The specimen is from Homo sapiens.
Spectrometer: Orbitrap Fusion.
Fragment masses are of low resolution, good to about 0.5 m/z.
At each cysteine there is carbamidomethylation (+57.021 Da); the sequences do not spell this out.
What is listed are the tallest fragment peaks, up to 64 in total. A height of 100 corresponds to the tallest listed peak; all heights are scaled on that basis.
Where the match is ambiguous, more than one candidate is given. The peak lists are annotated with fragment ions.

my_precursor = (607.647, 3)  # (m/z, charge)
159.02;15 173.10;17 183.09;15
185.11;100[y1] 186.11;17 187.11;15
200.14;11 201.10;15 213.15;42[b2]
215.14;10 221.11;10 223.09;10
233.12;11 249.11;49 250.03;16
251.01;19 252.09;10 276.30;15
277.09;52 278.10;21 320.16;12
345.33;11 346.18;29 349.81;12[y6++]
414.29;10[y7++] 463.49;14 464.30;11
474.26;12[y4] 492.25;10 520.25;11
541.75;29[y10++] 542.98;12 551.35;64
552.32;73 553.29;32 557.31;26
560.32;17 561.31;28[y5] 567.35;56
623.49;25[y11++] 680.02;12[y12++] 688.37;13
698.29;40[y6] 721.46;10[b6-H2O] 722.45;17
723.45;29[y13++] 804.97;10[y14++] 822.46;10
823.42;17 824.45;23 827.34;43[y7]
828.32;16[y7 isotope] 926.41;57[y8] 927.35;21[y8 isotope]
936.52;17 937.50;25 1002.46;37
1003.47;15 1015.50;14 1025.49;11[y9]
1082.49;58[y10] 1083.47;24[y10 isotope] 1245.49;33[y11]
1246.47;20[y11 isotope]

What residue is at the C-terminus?
Residue: arginine (R).

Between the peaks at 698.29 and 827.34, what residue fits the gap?
The step is 129.05; glutamate (E) has residue mass 129.04 and matches it.

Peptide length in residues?
16 residues in total.

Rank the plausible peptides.
1) VLYSLYGVVEHSGTMR[Label:13C(6)15N(4)] [99%]

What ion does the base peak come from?
m/z 185.11 is labelled y1, which refers to the last residue (R), charge 1+.

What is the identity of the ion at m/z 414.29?
The identity of the m/z 414.29 peak is y7++: the last 7 residues (EHSGTMR), charge 2+.